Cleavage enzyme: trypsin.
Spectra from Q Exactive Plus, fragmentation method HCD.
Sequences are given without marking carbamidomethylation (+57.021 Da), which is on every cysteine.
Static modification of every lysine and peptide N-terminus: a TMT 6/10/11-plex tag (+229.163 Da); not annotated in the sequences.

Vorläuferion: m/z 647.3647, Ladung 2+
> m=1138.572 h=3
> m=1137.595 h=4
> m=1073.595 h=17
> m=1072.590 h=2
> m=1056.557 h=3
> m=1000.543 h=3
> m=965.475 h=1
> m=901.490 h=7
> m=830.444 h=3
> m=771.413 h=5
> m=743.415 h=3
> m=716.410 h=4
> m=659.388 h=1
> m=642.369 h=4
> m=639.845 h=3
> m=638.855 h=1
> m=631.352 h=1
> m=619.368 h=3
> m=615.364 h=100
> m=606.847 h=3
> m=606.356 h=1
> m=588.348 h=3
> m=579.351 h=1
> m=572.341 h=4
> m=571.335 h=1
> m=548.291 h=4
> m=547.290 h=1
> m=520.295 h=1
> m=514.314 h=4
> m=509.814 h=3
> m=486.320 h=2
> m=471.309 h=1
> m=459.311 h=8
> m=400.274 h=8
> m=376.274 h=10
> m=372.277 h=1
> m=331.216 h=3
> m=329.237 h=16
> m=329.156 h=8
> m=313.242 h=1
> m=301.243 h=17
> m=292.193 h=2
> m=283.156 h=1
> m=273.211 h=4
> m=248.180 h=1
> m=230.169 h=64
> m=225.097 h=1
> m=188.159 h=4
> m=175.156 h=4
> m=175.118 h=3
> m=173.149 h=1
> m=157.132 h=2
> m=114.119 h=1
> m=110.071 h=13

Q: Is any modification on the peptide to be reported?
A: Yes, the following: oxidation on M7.

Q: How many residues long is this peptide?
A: Length: 8 residues.

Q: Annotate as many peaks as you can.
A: 376.274 y(1)+ +K, 965.475 y(7)+, 329.237 b(1)+ +V, 400.274 b(2)+ +A, 514.314 b(3)+ +N, 571.335 b(4)+ +G, 642.369 b(5)+ +A, 771.413 b(6)+ +E, 459.311 y(2)-CH4SO+, 588.348 y(3)-CH4SO+, 659.388 y(4)-CH4SO+, 716.410 y(5)-CH4SO+, 901.490 y(7)-CH4SO+, 301.243 a(1)+, 372.277 a(2)+, 486.320 a(3)+, 743.415 a(6)+, 615.364 p-CH4SO++, 638.855 p-NH3++, 230.169 intact tag

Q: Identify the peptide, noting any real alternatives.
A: VANGAEM(+15.99)K, near certain

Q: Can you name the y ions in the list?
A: y1 and y7.